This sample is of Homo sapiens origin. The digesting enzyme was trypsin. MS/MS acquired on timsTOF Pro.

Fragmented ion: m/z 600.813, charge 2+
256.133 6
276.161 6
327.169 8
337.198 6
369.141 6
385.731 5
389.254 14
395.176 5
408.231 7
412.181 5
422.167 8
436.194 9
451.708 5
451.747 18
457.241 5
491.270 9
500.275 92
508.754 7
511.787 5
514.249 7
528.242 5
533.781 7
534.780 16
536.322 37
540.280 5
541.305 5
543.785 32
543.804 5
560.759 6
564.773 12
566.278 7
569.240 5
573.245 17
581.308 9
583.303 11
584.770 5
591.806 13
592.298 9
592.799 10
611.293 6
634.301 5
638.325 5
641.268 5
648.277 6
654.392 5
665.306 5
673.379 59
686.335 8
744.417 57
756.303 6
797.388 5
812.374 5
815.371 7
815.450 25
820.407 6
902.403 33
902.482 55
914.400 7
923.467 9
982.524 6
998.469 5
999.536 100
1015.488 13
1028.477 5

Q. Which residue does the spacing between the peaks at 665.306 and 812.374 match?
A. The step is 147.068; phenylalanine (F) has residue mass 147.068 and matches it.

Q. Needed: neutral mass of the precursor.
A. 1199.611 Da, i.e. (m/z − 1.00728) × 2.

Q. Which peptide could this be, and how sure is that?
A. NSPSAAHFITR
Assignment confidence: confident

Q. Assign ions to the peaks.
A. 276.161: y2, 327.169: internal PSAA, 337.198: y5^2, 369.141: b4-NH3, 389.254: y3, 408.231: y7^2, 451.747: y8^2, 491.270: y9-H2O^2, 500.275: y9^2, 528.242: b6, 534.780: y10-H2O^2, 536.322: y4, 543.785: y10^2, 591.806: parent-H2O^2, 592.298: parent-NH3^2, 592.799: parent-NH3^2 13C, 611.293: internal PSAAHF, 648.277: b7-NH3, 665.306: b7, 673.379: y5, 744.417: y6, 812.374: b8, 815.450: y7, 902.482: y8, 982.524: y9-NH3, 999.536: y9

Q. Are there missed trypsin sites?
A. No site was missed.